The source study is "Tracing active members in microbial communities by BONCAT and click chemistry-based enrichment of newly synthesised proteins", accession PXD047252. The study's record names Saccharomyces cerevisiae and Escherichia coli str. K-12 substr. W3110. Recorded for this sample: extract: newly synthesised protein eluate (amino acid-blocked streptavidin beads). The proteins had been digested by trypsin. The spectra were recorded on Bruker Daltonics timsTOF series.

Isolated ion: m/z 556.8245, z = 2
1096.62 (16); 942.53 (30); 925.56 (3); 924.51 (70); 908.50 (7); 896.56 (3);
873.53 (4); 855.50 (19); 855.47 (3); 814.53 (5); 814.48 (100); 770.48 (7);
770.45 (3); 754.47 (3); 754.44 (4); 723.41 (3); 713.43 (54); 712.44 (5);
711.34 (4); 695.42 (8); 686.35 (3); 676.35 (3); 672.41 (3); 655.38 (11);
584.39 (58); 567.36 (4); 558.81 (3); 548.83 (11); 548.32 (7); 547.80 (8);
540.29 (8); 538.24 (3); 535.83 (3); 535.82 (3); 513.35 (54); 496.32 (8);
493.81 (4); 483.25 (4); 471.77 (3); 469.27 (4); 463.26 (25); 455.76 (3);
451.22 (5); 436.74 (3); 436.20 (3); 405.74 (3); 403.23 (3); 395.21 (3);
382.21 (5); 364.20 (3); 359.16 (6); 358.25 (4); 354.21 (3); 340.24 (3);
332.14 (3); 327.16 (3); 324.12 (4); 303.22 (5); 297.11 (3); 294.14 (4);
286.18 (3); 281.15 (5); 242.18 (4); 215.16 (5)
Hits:
- GLQTEAPLKR (0.99)
Chemical formula: C48H85N15O15; Calculated mass: 1111.6350 Da; Precursor error: -0.5 ppm; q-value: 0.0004; From protein: Formate acetyltransferase 1 (pflB, P09373); Protein's organism: Escherichia coli; Measured neutral mass: 1111.634 Da; Specificity: one end was not made by the enzyme; Order taken from the database: G1-L2, P7-L8, K9-R10
Ion assignments: 814.48 is y7, 924.51 is y8-H2O, 584.39 is y5, 713.43 is y6, 513.35 is y4, 942.53 is y8, 463.26 is y8-NH3^2+, 496.32 is y4-NH3, 695.42 is y6-H2O, 382.21 is b4-H2O, 303.22 is y2, 567.36 is y5-NH3, 471.77 is y8^2+